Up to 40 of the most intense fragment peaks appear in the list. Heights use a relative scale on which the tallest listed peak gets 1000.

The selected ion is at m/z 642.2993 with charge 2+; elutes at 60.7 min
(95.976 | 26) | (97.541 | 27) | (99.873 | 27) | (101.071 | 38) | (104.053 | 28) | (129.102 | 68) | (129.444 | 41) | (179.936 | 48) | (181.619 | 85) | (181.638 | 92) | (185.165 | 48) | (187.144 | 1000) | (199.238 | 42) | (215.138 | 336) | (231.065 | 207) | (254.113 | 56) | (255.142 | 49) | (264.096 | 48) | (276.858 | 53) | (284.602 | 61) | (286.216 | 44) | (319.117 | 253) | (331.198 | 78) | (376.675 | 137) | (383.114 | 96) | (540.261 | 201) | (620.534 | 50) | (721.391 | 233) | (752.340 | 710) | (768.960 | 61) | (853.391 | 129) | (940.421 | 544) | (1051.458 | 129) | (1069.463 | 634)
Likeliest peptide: TLESTPDSMFR
Match confidence: almost certain, 99%
Calculated monoisotopic mass: 1282.5864 Da
Matched intensity: 68%
Bond coverage: 5 of 10
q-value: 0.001
Neutral mass: 1282.584 Da
Order not fixed by the main ion series: T1-L2, P6-D7, S8-R11
What each peak is: 187.144 a2+, 752.340 y6+, 1069.463 y9+, 940.421 y8+, 215.138 b2+, 540.261 y4+, 376.675 y6++, 1051.458 y9-H2O+, 853.391 y7+, 104.053 imm. M

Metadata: Derived from Arabidopsis thaliana. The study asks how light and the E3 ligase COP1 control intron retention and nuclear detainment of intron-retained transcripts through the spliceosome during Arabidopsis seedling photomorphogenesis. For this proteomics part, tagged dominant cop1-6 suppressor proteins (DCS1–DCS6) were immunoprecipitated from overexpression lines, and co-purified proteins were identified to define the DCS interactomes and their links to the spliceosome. The sample: genotype: DCS2 overexpression (YFP tag); treatment: immunoprecipitation bait DCS2 (YFP tag). Enzyme used for proteolysis: trypsin. Setup: Orbitrap Fusion, HCD.